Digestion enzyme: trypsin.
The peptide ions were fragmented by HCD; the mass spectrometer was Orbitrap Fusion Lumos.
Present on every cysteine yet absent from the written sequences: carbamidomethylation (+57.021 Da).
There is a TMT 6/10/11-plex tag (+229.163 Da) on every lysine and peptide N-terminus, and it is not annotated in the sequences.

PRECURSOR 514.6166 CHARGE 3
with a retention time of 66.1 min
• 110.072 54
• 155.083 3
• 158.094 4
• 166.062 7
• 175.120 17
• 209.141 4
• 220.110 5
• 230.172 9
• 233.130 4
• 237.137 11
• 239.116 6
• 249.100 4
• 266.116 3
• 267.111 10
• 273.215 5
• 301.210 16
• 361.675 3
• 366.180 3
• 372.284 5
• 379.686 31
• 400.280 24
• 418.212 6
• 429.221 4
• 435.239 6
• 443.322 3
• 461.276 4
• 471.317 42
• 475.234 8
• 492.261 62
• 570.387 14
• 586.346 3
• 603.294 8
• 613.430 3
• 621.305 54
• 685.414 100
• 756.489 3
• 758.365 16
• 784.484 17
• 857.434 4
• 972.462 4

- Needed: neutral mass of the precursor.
  1540.828 Da, from (m/z − 1.00728) × 3.

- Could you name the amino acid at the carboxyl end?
  Arginine [R].

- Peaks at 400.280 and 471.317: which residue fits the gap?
  gap=71.037; residue=alanine (A); residue mass=71.037

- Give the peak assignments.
  175.120 -> y1 +R, 435.239 -> y3 +PY, 492.261 -> y4 +G, 621.305 -> y5 +E, 758.365 -> y6 +H, 379.686 -> y6(2+), 857.434 -> y7 +V, 429.221 -> y7(2+), 972.462 -> y8 +D, 301.210 -> b1 +A, 400.280 -> b2 +V, 471.317 -> b3 +A, 570.387 -> b4 +V, 685.414 -> b5 +D, 784.484 -> b6 +V, 461.276 -> b7(2+) +H, 158.094 -> y1-NH3, 418.212 -> y3-NH3, 475.234 -> y4-NH3, 603.294 -> y5-H2O, 273.215 -> a1, 372.284 -> a2, 443.322 -> a3, 756.489 -> a6, 155.083 -> internal GP, 209.141 -> internal VH-CO, 237.137 -> internal VH, 239.116 -> internal HE-CO, 249.100 -> internal HE-H2O, 267.111 -> internal HE, 366.180 -> internal VHE, 110.072 -> Imm-H, 230.172 -> tag ion

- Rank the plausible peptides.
  * AVAVDVHEGPYR (confidence 99%)

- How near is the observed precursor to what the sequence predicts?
  The m/z should be 514.6140 in theory, so the error is +5.1 ppm.